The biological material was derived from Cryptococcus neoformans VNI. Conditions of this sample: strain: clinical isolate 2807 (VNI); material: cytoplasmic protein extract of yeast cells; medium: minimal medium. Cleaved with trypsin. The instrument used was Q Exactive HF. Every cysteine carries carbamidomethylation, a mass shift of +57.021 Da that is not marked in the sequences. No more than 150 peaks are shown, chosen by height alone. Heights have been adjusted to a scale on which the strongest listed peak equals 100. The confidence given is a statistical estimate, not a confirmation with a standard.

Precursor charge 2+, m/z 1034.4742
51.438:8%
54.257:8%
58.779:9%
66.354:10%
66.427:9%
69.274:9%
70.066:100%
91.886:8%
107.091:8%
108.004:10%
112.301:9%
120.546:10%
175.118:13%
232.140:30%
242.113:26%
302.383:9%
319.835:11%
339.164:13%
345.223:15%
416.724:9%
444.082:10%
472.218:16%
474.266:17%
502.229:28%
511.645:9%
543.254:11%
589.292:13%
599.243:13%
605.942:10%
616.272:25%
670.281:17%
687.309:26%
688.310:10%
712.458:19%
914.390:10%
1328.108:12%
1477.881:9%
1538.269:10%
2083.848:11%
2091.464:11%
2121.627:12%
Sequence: SGPPYNAWGLYGSEDELGR
Match confidence: confident, 99%
Close rivals: none close
Formula: C92H130N24O31
Monoisotopic mass: 2066.9334 Da
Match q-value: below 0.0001
Protein's organism: Cryptococcus neoformans
Observed mass: 2066.934 Da
Stretches of unproven order: S1-P3, W8-E14
What each peak is:
imm P: 70.066
y(2): 232.140
b(5): 502.229
b(3): 242.113
b(7): 687.309
b(6): 616.272
y(4): 474.266
b(7)-NH3: 670.281
internal PPYN: 472.218
y(3): 345.223
b(4): 339.164
b(6)-NH3: 599.243
y(5): 589.292
y(1): 175.118
internal PPYNA: 543.254
b(7) 13C: 688.310